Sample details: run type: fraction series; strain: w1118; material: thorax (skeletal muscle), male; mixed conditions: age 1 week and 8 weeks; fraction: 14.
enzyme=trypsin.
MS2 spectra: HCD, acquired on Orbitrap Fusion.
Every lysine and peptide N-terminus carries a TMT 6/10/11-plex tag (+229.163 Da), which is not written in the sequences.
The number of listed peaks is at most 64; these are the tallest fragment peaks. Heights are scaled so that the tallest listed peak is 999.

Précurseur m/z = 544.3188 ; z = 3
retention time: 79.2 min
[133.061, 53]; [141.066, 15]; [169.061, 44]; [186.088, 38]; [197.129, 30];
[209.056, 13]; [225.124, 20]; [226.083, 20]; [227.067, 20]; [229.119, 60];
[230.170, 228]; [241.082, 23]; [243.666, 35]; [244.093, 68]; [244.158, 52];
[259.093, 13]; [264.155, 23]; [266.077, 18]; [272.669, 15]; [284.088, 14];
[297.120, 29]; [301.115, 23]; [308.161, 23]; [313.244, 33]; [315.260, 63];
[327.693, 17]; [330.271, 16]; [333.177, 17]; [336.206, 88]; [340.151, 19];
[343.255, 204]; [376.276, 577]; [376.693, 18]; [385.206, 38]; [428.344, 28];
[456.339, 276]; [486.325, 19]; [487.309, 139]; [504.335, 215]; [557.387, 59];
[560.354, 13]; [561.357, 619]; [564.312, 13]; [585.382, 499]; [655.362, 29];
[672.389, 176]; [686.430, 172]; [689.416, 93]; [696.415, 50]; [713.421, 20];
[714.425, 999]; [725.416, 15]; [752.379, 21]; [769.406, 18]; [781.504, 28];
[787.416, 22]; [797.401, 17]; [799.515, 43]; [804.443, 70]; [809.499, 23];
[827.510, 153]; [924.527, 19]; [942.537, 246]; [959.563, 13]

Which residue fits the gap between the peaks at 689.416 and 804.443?
The difference is 115.027, which corresponds to aspartate (D), residue mass 115.027.

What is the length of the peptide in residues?
It has 10 residues.

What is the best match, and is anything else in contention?
* LLEELDQGQK (prob. 99%)

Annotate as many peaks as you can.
{"y1+ +K": 376.276, "y2+ +Q": 504.335, "y3+ +G": 561.357, "y4+ +Q": 689.416, "y5+ +D": 804.443, "b1+ +L": 343.255, "b2+ +L": 456.339, "b3+ +E": 585.382, "b4+ +E": 714.425, "b5+ +L": 827.510, "b6+ +D": 942.537, "y2-H2O+": 486.325, "y2-NH3+": 487.309, "y2-NH3++": 244.158, "y3-NH3++": 272.669, "y4-NH3+": 672.389, "y5-NH3+": 787.416, "b4-H2O+": 696.415, "b5-H2O+": 809.499, "b6-H2O+": 924.527, "a1+": 315.260, "a2+": 428.344, "a3+": 557.387, "a4+": 686.430, "a5+": 799.515, "QG internal": 186.088, "LD internal": 229.119, "EE-H2O internal": 241.082, "DQ internal": 244.093, "EE internal": 259.093, "DQG internal": 301.115, "whole tag": 230.170}

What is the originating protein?
GEO06356p1 (Uev1A, Q9VRL1), residues 17 to 26.

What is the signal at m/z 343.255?
The annotation at m/z 343.255 is b1+, which stands for the first residue (L), charge 1+.